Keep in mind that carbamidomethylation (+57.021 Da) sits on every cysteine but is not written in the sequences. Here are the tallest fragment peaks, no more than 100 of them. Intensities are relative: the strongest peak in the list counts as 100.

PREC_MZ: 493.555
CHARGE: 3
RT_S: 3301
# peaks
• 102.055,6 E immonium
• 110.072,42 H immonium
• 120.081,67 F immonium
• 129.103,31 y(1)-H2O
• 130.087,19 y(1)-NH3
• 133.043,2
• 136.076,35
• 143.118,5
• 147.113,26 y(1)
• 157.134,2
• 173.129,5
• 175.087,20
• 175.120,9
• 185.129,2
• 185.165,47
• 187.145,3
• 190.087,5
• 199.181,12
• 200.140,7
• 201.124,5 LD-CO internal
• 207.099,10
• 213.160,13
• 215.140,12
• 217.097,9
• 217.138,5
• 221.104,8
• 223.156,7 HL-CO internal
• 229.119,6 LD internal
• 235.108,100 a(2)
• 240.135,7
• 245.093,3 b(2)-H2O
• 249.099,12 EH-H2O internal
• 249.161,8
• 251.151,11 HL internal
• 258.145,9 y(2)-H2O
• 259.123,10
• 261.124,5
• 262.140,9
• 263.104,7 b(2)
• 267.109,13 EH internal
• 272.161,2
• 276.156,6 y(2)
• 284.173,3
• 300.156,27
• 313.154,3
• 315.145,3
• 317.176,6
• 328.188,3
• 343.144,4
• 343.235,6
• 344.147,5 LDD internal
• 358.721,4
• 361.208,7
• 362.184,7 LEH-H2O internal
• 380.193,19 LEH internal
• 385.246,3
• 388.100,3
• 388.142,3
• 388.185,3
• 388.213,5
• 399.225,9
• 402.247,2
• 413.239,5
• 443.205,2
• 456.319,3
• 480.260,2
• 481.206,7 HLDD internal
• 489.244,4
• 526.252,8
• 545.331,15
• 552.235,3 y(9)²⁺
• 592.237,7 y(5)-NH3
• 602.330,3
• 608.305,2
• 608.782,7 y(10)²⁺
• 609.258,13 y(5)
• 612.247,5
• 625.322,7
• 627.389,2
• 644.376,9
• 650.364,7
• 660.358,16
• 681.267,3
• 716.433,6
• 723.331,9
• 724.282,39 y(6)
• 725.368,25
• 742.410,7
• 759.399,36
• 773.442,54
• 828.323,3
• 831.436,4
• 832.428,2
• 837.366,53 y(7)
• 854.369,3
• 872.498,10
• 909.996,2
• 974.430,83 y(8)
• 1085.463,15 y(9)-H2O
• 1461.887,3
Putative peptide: DFLEHLDDMSEK (confident)
Calculated monoisotopic mass: 1477.6395 Da
Cleavages seen: 8 of 11
Protein match: Aldehyde-alcohol dehydrogenase (adhE, A0A0B7H3C5)
Precursor neutral mass: 1477.643 Da
Order not shown by the fragments: D1-F2, D8-S10
Probably mixed in: LVLDALVDK, 2+, precursor 493.30. Ions: b(2) 213.160, y(2) 262.140, y(3) 361.208, y(5) 545.331, y(6) 660.358, y(7) 773.442

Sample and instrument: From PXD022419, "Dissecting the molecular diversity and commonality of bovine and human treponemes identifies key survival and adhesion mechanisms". Experimental condition: organism: Treponema phagedenis; material: cell pellet. enzyme=trypsin. Acquisition was done on Q Exactive.